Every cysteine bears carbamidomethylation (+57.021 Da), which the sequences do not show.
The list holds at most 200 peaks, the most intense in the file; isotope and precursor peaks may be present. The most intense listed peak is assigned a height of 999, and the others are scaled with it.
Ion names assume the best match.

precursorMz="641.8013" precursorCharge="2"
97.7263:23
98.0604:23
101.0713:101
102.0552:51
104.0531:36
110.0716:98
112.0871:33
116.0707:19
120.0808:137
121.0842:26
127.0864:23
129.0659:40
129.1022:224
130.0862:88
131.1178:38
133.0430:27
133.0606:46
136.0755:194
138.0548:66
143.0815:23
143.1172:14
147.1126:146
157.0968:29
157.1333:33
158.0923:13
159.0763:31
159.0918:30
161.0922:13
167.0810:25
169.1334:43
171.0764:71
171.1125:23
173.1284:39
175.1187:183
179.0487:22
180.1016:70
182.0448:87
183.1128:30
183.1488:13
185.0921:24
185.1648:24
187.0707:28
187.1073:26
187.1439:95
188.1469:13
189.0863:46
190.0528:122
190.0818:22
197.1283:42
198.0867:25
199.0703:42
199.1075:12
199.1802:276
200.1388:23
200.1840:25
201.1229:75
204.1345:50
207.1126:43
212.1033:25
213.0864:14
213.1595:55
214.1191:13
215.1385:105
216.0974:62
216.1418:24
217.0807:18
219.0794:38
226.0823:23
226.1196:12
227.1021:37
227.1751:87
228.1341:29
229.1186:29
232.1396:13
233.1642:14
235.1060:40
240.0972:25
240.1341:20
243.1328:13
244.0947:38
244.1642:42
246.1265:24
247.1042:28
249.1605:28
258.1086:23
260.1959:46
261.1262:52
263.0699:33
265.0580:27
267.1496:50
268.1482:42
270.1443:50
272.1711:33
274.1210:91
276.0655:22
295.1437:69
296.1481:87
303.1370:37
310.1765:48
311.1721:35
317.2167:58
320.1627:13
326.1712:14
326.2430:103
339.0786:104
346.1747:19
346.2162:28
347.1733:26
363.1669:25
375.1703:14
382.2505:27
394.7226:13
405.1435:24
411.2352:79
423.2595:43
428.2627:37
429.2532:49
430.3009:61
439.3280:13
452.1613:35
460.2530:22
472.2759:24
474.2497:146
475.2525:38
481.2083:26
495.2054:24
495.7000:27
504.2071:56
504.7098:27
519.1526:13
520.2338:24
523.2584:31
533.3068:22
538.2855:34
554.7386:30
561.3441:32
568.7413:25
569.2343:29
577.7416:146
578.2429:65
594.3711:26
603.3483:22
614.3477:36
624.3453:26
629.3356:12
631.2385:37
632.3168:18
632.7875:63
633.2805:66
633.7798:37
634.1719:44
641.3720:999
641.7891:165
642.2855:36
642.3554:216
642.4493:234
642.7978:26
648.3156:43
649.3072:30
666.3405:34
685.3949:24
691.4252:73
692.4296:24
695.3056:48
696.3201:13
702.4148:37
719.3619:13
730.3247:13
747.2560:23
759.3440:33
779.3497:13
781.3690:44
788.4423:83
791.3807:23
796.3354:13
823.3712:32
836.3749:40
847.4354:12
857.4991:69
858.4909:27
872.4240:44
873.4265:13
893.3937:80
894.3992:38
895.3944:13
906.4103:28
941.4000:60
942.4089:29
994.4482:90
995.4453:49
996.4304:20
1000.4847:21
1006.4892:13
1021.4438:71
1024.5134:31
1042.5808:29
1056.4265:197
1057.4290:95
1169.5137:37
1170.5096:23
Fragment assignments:
y1: 147.1126
y2: 310.1765
y3: 423.2595
y4: 538.2855
y5: 666.3405
y6: 781.3690
y7: 941.4000
y8: 1056.4265
y9: 1169.5137
b2: 227.1751
y1-H2O: 129.1022
y1-NH3: 130.0862
a2: 199.1802
int(DCDQ): 519.1526
imm Q: 101.0713
imm C(cam): 133.0430
imm Y: 136.0755
a2 M+1: 200.1840
y7 M+1: 942.4089
y8 M+1: 1057.4290
y9 M+1: 1170.5096
Best match: LLDCDQDLYK
Certainty: 0.99
Chemical formula: C55H87N13O20S; Calculated mass: 1281.5911 Da; Precursor mass error: -2.4 ppm; Matched intensity: 18%; Backbone bonds with an ion: 9 of 9; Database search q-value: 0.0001; From protein: G protein-coupled receptor kinase 3 (Grk3, Q3UYH7); Location: 498-507; Species: Mus musculus; Residues whose order the peaks leave open: none

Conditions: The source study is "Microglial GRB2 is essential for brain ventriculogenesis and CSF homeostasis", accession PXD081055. This one is from Mus musculus. Conditions of this sample: material: whole brain; genotype: microglia-specific Grb2 knockout (Cx3cr1-Cre Grb2 fl/fl); health: hydrocephalus. Digested with trypsin. The mass spectrometer used was Q Exactive Plus, with HCD as the fragmentation method.